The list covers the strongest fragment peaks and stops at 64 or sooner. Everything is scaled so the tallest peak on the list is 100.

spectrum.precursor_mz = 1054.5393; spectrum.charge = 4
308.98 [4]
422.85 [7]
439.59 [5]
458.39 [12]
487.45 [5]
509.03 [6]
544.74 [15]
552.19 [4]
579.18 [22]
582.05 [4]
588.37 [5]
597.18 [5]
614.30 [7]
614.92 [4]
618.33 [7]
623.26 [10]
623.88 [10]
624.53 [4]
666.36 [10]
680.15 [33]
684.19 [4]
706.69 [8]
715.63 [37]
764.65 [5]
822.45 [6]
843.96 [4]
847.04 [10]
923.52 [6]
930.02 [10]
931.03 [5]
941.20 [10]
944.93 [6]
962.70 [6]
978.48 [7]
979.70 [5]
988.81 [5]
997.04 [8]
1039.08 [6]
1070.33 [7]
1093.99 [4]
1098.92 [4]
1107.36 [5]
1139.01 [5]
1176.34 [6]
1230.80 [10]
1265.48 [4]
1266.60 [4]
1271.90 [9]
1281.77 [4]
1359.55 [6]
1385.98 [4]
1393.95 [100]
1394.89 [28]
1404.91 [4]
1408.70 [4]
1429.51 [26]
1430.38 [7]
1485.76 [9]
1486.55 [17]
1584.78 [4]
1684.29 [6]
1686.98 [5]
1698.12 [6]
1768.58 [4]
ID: RM(ox)QFQHATASALAPQTEDGDLEVVEEPQAGAVPVRPEPK
Confidence: 90%
Modified residues: oxidation on M2; Intensity explained: 46%; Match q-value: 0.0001
Fragment ions: 422.85: b_6^2, 458.39: b_7^2, 544.74: b_9^2, 579.18: b_4, 623.26: b_11^2, 680.15: b_12^2, 715.63: b_13^2, 822.45: y_7, 1230.80: y_23^2, 1393.95: y_26^2, 1429.51: y_27^2 or b_13, 1485.76: y_28^2

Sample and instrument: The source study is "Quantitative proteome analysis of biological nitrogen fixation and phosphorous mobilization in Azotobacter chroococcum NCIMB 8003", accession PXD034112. Sample details: organism: Azotobacter chroococcum; strain: NCIMB 8003; material: cells. Digested with trypsin. Instrument: Orbitrap Fusion (fragmentation by CID). MS2 resolution: low (0.5 m/z tolerance).